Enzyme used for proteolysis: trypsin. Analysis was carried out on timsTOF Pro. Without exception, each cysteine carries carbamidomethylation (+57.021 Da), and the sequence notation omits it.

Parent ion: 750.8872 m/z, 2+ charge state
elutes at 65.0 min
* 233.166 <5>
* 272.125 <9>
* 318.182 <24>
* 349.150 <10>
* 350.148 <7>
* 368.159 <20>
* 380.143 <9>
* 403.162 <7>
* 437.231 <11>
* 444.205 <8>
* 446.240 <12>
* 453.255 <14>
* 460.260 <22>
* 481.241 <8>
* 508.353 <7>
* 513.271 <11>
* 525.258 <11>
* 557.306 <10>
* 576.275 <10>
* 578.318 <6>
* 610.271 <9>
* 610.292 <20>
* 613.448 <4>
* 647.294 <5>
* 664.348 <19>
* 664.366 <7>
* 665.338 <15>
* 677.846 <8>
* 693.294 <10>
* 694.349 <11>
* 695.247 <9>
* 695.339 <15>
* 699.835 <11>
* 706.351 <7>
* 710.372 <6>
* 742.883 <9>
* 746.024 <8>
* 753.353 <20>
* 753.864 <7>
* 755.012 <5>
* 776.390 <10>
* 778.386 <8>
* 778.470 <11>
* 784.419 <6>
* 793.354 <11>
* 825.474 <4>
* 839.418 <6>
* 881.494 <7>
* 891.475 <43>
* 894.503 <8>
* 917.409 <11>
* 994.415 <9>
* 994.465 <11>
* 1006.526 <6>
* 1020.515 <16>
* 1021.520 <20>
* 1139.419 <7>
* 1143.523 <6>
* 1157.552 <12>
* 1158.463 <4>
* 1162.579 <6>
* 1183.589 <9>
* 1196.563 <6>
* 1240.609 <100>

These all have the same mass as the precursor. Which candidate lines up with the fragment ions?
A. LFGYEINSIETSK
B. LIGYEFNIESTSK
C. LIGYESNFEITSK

Best fit: A
How many b and y ions does each candidate match? 11 for A, 3 for B and 1 for C.

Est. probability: 0.99
Fragment ions: {"a2": 233.166, "b3": 318.182, "internal-FGY": 368.159, "y8-H2O²⁺": 437.231, "internal-EINS": 444.205, "y8²⁺": 446.240, "b4": 481.241, "b5": 610.292, "y6": 664.348, "y12²⁺": 694.349, "y7": 778.386, "y8": 891.475, "y9": 1020.515, "y9 M+1": 1021.520, "y10": 1183.589, "y11": 1240.609}